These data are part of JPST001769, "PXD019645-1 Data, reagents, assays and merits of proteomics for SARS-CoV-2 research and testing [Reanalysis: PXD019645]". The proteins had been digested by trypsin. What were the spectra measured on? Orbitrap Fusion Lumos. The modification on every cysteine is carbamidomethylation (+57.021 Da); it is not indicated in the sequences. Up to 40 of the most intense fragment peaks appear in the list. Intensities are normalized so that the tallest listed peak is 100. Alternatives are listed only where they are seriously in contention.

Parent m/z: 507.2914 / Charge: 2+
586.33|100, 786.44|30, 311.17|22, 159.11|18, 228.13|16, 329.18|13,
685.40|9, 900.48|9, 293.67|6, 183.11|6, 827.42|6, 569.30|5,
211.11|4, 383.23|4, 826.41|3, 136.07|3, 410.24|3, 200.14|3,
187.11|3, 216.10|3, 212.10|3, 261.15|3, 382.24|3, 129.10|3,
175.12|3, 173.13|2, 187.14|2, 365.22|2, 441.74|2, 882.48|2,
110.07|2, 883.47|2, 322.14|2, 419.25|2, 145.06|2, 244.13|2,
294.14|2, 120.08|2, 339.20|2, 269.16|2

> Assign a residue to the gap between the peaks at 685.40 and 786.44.
The gap amounts to 101.04; the matching residue is threonine (T) at residue mass 101.05.

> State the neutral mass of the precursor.
1012.568 Da, obtained as 2 × (m/z − 1.00728).

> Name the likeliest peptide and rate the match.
{"LNTVPNLSR": "secure, 99%"}

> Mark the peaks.
y1+ at 175.12; a2+ at 200.14; b2-NH3+ at 211.11; internal-PN at 212.10; internal-NT at 216.10; b2+ at 228.13; y5++ at 293.67; b3-H2O+ at 311.17; b3+ at 329.18; b4-H2O+ at 410.24; y8-H2O++ at 441.74; y5-NH3+ at 569.30; y5+ at 586.33; y6+ at 685.40; y7+ at 786.44; y8-H2O+ at 882.48; y8-NH3+ at 883.47; y8+ at 900.48